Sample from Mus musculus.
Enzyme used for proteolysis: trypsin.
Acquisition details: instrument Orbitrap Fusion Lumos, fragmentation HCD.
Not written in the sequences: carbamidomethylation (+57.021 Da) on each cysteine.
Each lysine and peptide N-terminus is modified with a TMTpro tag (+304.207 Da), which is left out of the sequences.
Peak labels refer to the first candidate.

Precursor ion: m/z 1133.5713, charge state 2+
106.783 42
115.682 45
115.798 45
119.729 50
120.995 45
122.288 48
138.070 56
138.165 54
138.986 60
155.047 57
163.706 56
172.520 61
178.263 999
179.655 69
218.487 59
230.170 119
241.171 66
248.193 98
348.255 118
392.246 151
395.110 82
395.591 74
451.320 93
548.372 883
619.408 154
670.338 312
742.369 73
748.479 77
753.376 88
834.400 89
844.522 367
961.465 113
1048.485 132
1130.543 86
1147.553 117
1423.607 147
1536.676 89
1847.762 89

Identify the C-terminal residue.
Lysine, written K.

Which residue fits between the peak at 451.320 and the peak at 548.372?
The residue matching the gap of 97.052 is proline (P), residue mass 97.053.

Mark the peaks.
{"392.25": "b1", "451.32": "y1", "548.37": "y2", "619.41": "y3", "670.34": "b3", "844.52": "y6", "961.47": "b5", "1048.49": "b6", "1130.54": "b7-NH3", "1147.55": "b7"}

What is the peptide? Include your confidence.
SYDYQSVCDPGAAPK
Chance of being right: 99%

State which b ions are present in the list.
b1, b3, b5, b6 and b7.